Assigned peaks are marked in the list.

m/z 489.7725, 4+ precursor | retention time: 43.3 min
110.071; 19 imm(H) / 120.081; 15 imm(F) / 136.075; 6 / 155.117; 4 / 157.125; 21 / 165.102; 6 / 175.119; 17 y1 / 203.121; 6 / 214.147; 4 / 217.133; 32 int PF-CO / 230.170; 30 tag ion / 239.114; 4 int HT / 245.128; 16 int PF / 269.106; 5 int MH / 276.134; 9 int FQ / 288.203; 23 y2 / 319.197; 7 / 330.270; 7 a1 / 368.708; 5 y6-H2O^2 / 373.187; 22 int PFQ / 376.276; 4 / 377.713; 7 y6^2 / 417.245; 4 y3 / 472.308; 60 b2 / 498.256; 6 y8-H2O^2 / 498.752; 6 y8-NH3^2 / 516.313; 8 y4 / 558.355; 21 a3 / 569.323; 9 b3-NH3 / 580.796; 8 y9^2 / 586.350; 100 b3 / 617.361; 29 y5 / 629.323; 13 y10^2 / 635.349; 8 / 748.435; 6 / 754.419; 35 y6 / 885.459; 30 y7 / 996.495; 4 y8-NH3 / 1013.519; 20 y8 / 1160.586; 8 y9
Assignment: K(+229.16)NNIPFQMHTVELR
P(correct): 0.98
Formula: C84[13C]4H143N24[15N]O23S
Error: -0.3 ppm
Intensity explained: 89%
Cleavages seen: 12 of 13
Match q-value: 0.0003
Order not fixed by the main ion series: K1-N2

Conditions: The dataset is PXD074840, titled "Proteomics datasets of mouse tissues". This one is from Mus musculus. Sample details: strain: C57BL/6N; sex: male and female mixed in TMT set. Protease: trypsin. Measured on Orbitrap Exploris 240 (HCD).